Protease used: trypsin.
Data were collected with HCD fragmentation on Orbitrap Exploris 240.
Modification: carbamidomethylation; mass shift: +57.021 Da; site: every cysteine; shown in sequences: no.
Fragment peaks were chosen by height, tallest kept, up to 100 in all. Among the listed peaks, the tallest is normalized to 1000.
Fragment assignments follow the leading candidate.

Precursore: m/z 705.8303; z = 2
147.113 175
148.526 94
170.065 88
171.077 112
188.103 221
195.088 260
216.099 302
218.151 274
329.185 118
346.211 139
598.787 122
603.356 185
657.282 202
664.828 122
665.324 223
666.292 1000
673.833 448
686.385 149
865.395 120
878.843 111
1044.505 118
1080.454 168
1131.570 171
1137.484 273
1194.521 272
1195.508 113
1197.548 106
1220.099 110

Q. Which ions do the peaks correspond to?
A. y1 +K at 147.11, y2 +A at 218.15, y3 +Q at 346.21, y6 +SGL at 603.36, y8 +DM(ox) at 865.40, b2 +NT at 216.10, y3-NH3 at 329.19, y7-CH4SO at 686.39, y11-CH4SO at 1131.57, a2 at 188.10, precursor-CH4SO(2+) at 673.83

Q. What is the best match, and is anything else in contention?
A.
1. NTSDKDM(ox)SGLQAK [firm, 99%]

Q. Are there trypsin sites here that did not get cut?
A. The count is 1, after K5.

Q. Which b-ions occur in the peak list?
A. b2.

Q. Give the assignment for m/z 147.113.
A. The ion y1 accounts for m/z 147.113: the last residue (K), charge 1+.